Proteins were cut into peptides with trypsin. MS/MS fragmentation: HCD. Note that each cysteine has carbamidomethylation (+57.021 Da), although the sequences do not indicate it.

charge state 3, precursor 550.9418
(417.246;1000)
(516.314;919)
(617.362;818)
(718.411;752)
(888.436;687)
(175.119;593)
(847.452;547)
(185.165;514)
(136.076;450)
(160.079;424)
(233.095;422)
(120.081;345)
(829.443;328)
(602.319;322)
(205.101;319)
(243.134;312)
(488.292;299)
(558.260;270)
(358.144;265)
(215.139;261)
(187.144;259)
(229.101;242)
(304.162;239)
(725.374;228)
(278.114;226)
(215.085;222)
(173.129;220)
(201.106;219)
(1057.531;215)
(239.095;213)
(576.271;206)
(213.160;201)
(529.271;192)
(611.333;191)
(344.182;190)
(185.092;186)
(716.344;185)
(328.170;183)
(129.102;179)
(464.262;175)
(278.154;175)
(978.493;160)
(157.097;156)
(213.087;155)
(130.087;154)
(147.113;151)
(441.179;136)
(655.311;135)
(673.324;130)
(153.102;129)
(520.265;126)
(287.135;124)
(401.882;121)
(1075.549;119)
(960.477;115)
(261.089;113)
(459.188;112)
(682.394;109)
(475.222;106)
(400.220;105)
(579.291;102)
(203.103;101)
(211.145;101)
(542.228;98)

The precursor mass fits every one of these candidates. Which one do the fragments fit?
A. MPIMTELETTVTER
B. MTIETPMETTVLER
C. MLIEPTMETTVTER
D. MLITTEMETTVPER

B, that is, MTIETPMETTVLER. In terms of matched b and y ions, the counts are 4 for A, 13 for B, 2 for C and 2 for D.

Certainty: 99%
Assigned peaks:
- 175.119: y1
- 185.092: TT-H2O internal
- 185.165: VL-CO internal
- 187.144: TI-CO internal
- 201.106: PM-CO internal
- 203.103: TT internal
- 205.101: a2
- 213.160: VL internal
- 215.085: b2-H2O
- 215.139: TI internal
- 229.101: PM internal
- 233.095: b2
- 243.134: IE internal
- 261.089: ME internal
- 287.135: y2-NH3
- 304.162: y2
- 328.170: b3-H2O
- 344.182: TIE internal
- 358.144: PME internal
- 400.220: y3-NH3
- 417.246: y3
- 459.188: ETPM internal
- 475.222: b4
- 516.314: y4
- 529.271: y9-H2O²⁺
- 558.260: b5-H2O
- 576.271: b5
- 617.362: y5
- 655.311: b6-H2O
- 673.324: b6
- 718.411: y6
- 829.443: y7-H2O
- 847.452: y7
- 960.477: y8-H2O
- 978.493: y8
- 1057.531: y9-H2O
- 1075.549: y9